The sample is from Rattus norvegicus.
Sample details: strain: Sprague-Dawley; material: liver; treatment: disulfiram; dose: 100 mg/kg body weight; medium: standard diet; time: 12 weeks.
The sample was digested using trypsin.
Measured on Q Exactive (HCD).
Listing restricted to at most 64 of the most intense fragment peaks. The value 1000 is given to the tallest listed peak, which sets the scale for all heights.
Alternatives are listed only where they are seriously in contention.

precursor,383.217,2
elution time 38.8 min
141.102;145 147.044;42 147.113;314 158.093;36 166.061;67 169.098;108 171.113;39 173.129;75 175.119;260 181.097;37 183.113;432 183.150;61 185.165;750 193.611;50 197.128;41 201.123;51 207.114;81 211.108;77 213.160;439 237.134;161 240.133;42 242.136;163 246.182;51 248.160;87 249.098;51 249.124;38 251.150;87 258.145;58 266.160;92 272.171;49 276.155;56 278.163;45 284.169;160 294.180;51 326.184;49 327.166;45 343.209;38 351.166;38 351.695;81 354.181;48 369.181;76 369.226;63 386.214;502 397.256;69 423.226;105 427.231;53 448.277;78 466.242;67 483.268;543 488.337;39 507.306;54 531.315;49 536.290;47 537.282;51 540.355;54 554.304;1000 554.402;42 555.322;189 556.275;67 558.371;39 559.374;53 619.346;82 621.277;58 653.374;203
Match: (pyro)-QVGTLHK (0.90)
Chemical formula: C34H56N10O10
Bonds covered: 4 of 6
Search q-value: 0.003
Protein: Epithelial splicing regulatory protein 2 (Esrp2, B2RYJ8)
Species: Rattus norvegicus
Observed mass: 764.419 Da
Residues the ladder does not order: Q1-V2, G3-T4
Matched peaks: 147.113: y1, 284.169: y2, 397.256: y3, 555.322: y5, 278.163: y5++, 211.108: b2, 369.181: b4, 266.160: y2-H2O, 351.166: b4-H2O, 183.113: a2, 240.133: a3
Further peaks fit a co-eluting peptide: IVAPPGGR, 2+, precursor 383.73. Ions: 175.119: y1, 213.160: b2, 386.214: y4, 483.268: y5, 554.304: y6, 653.374: y7